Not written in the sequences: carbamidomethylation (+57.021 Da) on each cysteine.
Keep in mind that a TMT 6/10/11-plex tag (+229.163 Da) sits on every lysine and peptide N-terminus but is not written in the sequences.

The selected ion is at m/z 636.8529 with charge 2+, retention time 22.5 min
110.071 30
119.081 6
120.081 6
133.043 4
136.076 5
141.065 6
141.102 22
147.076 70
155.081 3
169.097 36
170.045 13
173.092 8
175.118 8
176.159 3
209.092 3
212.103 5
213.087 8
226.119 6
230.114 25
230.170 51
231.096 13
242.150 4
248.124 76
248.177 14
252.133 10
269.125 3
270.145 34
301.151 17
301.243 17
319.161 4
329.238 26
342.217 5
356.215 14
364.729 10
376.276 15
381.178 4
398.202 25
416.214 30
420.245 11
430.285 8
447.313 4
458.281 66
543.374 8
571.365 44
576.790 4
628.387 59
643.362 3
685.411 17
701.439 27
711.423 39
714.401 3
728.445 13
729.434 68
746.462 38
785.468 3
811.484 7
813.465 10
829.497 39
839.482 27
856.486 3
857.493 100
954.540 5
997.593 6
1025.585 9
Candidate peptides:
1. VELGTQPATQ (0.99)
Mods: only the fixed ones
Formula: C52[13C]4H94N13[15N]O19
Mass error: -0.9 ppm
Intensity explained: 78%
Taxon: Homo sapiens
Observed mass: 1271.691 Da
Residues whose order the peaks leave open: none
Annotation:
m/z 147.08: y1
m/z 248.12: y2
m/z 319.16: y3
m/z 416.21: y4
m/z 329.24: b1
m/z 458.28: b2
m/z 571.37: b3
m/z 628.39: b4
m/z 729.43: b5
m/z 857.49: b6
m/z 954.54: b7
m/z 1025.59: b8
m/z 230.11: y2-H2O
m/z 231.10: y2-NH3
m/z 301.15: y3-H2O
m/z 398.20: y4-H2O
m/z 711.42: b5-H2O
m/z 839.48: b6-H2O
m/z 301.24: a1
m/z 430.29: a2
m/z 543.37: a3
m/z 701.44: a5
m/z 829.50: a6
m/z 997.59: a8
m/z 141.10: PA-CO internal
m/z 155.08: AT-H2O internal
m/z 169.10: PA internal
m/z 173.09: AT internal
m/z 226.12: QP internal
m/z 252.13: PAT-H2O internal
m/z 270.15: PAT internal
m/z 230.17: whole tag

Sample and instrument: This sample is of Homo sapiens origin. Sample details: material: vitreous humor. Cleaved with trypsin. Instrument: Orbitrap Exploris 480 (fragmentation by HCD).